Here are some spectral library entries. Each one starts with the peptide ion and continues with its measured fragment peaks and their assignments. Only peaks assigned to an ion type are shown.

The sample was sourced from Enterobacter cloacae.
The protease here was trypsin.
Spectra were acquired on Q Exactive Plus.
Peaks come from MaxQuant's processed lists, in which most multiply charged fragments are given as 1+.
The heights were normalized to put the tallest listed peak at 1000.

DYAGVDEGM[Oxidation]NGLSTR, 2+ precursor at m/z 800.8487
129.102:163 int. GV-CO
136.076:176 imm(Y)
157.098:62 int. GV
158.093:81 y1-NH3
175.119:285 y1
183.113:86 int. LS-H2O
201.124:48 int. LS
228.134:79 int. AGV
251.103:910 a2
272.125:49 int. GVD
276.168:56 y2
279.098:784 b2
343.162:114 int. AGVD
350.136:262 b3
363.199:284 y3
379.164:39 a4
389.142:54 b4-H2O
407.158:434 b4
476.286:65 y4
478.231:97 a5
506.231:63 b5
533.306:105 y5
647.351:189 y6
787.409:193 y8-CH4SO
794.380:44 y7
851.403:623 y8
916.451:115 y9-CH4SO
980.452:312 y9
1031.481:895 y10-CH4SO
1078.457:52 y10-NH3
1095.477:1000 y10
1187.574:309 y12-CH4SO
1194.537:155 y11
1251.554:351 y12
1258.605:118 y13-CH4SO
1322.604:188 y13
Estimated confidence: high, 99%

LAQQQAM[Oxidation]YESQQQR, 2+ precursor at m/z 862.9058
175.119:320 y1
185.129:322 b2
257.126:264 int. QQ
303.180:271 y2
313.188:330 b3
431.235:140 y3
559.302:149 y4
646.331:824 y5
775.376:459 y6
938.441:1000 y7
1085.468:531 y8
1092.514:601 y9-CH4SO
1156.514:947 y9
1220.571:227 y10-CH4SO
1284.560:474 y10
Estimated confidence: fairly high, 85%
Alternative assignments: LAQQQSMYESQQQR - very low, 15%

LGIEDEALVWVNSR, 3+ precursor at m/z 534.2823
143.118:24 a2
159.092:293 imm(W)
171.113:28 b2
175.119:67 y1
201.087:24 int. EA
245.077:23 int. ED
245.125:23 y2-NH3
258.161:74 int. VW-CO
262.151:32 y2
284.197:20 b3
286.156:65 int. VW
300.155:25 int. GIE
316.115:50 int. DEA
359.168:68 y3-NH3
376.194:229 y3
413.241:30 b4
415.182:33 int. GIED
429.199:32 int. DEAL
445.157:26 int. EDEA
458.237:24 y4-NH3
475.263:488 y4
510.257:19 b5-H2O
528.268:34 b5
639.298:23 b6-H2O
644.317:182 y5-NH3
657.311:41 b6
661.343:1000 y5
700.352:44 a7
710.337:54 b7-H2O
728.347:186 b7
760.411:294 y6
813.436:24 a8
823.422:18 b8-H2O
841.432:56 b8
873.495:46 y7
Estimated confidence: high, 99%

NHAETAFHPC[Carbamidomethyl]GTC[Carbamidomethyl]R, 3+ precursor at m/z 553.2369
175.119:207 y1
224.113:39 a2
235.083:177 b2-NH3
252.109:183 b2
323.145:41 b3
452.184:45 b4
493.222:43 y4
653.257:121 y5
668.284:55 y11++
703.803:145 y12++
750.304:1000 y6
771.353:70 b7
Estimated confidence: high, 99%